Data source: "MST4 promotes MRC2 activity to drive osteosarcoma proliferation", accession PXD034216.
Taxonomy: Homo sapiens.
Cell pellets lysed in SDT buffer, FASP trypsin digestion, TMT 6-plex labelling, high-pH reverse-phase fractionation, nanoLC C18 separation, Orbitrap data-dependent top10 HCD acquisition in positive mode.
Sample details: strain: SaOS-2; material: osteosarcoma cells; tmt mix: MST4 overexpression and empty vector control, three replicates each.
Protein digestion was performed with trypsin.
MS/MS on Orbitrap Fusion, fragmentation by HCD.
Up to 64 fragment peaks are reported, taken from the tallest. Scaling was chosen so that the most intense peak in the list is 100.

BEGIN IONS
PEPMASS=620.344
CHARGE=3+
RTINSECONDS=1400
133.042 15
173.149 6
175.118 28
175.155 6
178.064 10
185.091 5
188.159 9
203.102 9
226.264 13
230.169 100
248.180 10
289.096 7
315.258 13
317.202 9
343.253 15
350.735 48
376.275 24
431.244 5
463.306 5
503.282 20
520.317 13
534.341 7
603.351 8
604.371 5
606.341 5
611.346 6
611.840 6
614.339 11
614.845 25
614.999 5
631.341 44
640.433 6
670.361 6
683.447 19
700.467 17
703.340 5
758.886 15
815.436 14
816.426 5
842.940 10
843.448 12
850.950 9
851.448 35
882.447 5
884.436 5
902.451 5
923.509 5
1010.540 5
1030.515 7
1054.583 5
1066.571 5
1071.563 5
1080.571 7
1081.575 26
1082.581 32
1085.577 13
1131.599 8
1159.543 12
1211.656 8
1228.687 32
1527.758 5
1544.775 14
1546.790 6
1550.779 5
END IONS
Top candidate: (+229.16)-LC(+57.02)QPSSQEPAK(+229.16)R
Posterior probability: 0.99
Mods: a TMT 6/10/11-plex tag on the N-terminus, carbamidomethylation on C2 and a TMT 6/10/11-plex tag on K11
Chemical formula: C73[13C]8H137N21[15N]2O24S
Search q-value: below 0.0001
Species: Homo sapiens
Observed mass: 1858.010 Da
Order not fixed by the main ion series: P4-S6, P9-K11
Annotated peaks: 175.118 y1; 700.467 y4; 350.735 y4++; 1228.687 y9; 614.845 y9++; 758.886 y11++; 343.253 b1; 503.282 b2; 631.341 b3; 902.451 b6; 1030.515 b7; 1159.543 b8; 1211.656 y9-NH3; 670.361 y10-NH3++; 884.436 b6-H2O; 315.258 a1; 603.351 a3; 614.339 precursor-H2O+++; 185.091 int(PS); 289.096 int(C(+57.02)Q); 133.042 C(cam) immonium; 230.169 intact tag